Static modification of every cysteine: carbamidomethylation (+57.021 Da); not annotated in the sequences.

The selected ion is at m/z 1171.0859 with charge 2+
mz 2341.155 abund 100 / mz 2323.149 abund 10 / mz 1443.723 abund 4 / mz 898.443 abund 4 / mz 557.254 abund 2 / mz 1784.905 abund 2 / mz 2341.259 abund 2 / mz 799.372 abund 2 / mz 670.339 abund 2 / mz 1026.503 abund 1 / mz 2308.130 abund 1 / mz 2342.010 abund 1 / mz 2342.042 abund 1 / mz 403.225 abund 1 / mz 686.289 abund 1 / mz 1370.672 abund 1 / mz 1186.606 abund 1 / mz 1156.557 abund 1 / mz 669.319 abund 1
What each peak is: {"403.23": "y4", "1186.61": "y11", "1443.72": "y14 +GAE", "1784.91": "y17 +IEV", "557.25": "b5", "670.34": "b6 +I", "799.37": "b7 +E", "898.44": "b8 +V", "1026.50": "b10 +GA", "2341.16": "p"}
Candidate: EENALIEVGAELTADHFVAGQK
Confidence in the match: 90%
Formula: C102H161N27O36
Calculated monoisotopic mass: 2340.1598 Da
Precursor mass error: -1.1 ppm
Matched intensity: 85%
Backbone bonds with an ion: 7 of 21
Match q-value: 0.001
Source protein: Large ribosomal subunit protein uL3 (rplC, Q9A8V3)
Residues whose order the peaks leave open: E1-L5, G9-A10, L12-V18, A19-K22

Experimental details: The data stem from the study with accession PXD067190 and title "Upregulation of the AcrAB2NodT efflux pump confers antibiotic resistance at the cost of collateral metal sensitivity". Source organism: Caulobacter vibrioides. The study asks what physiological cost comes from constitutive upregulation of the AcrAB2NodT efflux pump in a Caulobacter vibrioides tipR deletion mutant, which is sensitive to copper and other transition metals. Whole-cell proteomes of exponential-phase cultures, treated with copper for one hour, were analysed by LC-MS/MS. The sample: material: whole cells (total protein fraction). The peptides result from digestion with trypsin. For these measurements the instrument was timsTOF Pro.